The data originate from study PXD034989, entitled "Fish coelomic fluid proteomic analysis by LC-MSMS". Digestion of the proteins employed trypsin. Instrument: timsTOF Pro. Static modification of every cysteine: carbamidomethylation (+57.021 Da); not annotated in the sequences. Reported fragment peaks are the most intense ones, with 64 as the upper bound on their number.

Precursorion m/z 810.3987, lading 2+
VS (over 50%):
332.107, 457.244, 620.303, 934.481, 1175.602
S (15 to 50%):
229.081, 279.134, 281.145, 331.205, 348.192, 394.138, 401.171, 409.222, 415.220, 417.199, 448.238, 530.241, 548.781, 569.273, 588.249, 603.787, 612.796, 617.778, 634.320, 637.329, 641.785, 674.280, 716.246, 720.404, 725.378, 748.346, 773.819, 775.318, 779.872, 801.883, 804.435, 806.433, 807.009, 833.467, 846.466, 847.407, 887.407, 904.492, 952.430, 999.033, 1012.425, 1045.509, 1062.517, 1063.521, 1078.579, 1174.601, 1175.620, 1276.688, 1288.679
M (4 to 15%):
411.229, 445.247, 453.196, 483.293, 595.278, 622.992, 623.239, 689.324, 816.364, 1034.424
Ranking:
- DTDIIEEAIYYFK (99%)
Modifications: none | Elemental formula: C76H110N14O25 | Monoisotopic mass: 1618.7767 Da | Bonds covered: 7 of 12 | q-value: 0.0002 | Order not fixed by the main ion series: D1-D3, Y11-K13
Identified fragments:
332.107 b3
348.192 internal AIY
457.244 y3
620.303 y4
801.883 precursor-NH3(2+)
804.435 y6
816.364 b7
887.407 b8
1062.517 y8
1063.521 y8+i
1175.602 y9
1288.679 y10